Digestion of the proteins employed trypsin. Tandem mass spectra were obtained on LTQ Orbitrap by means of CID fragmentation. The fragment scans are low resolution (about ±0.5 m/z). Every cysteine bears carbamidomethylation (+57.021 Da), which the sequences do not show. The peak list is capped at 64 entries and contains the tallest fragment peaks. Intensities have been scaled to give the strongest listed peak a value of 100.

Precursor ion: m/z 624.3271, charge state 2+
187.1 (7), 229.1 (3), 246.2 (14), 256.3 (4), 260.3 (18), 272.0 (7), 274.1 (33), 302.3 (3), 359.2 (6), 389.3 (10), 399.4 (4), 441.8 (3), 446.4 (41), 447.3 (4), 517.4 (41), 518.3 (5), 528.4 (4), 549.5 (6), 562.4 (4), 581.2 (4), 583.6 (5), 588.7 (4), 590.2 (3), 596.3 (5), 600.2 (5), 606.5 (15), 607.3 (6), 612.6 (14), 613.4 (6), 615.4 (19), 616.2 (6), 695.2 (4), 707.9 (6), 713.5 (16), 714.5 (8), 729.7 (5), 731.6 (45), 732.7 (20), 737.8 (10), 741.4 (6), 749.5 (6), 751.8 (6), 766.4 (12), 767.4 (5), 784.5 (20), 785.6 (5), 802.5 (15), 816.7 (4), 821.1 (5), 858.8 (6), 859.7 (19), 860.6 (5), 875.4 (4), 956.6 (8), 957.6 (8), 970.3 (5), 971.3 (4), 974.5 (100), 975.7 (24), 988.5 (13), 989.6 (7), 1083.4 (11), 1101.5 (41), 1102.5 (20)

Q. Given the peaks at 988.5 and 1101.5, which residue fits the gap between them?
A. Between the peaks lies a gap of 113.0, matching leucine or isoleucine (L/I), for which the residue mass is 113.1.

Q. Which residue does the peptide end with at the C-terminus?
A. Residue: lysine (K).

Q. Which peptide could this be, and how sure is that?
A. SWDQLTAWIK
Certainty: confident

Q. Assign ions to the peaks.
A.
974.5	y8
731.6	y6
1101.5	b9
446.4	y3
517.4	y4 or b4
274.1	b2
975.7	y8 iso1
732.7	y6 iso1
784.5	b7-H2O
1102.5	b9 iso1
615.4	parent-H2O^2
859.7	y7
260.3	y2
713.5	b6-H2O or y6-H2O
802.5	b7
246.2	a2
988.5	b8
389.3	b3
957.6	y8-NH3
956.6	y8-H2O
989.6	b8 iso1
613.4	b5-NH3
860.6	y7 iso1
447.3	y3 iso1
256.3	b2-H2O

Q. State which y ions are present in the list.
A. y2, y3, y6, y7 and y8.